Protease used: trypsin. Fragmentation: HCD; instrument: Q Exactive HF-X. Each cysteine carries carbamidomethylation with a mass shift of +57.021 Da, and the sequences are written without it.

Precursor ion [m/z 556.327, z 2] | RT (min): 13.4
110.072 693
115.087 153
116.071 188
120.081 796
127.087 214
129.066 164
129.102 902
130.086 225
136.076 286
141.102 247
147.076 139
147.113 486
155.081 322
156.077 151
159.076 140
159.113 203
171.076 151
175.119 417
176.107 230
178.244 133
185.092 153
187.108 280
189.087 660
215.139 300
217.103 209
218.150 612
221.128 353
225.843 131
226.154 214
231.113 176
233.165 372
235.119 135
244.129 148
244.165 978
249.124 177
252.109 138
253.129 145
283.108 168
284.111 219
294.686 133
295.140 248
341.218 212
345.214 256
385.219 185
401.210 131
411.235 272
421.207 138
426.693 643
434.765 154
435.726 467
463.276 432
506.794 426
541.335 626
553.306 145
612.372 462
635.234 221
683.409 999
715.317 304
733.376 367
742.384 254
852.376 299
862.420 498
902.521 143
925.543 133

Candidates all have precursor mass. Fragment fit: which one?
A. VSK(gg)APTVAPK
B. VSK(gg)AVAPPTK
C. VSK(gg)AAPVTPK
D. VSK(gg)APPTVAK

Answer: C
The counts of b and y ions that match are 8 for A, 8 for B, 10 for C and 8 for D.

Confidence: very strong
Matched peaks: y7 = 683.409 | y2 = 244.165 | y1-H2O = 129.102 | y5 = 541.335 | y1 = 147.113 | y6 = 612.372 | y8 2+ = 463.276 | y9 2+ = 506.794 | b2 = 187.108 | b3-H2O = 411.235 | y3 = 345.214 | y1-NH3 = 130.086 | y2-H2O = 226.154 | a2 = 159.113 | int K(gg)AA = 385.219 | b5-H2O = 553.306 | y8 = 925.543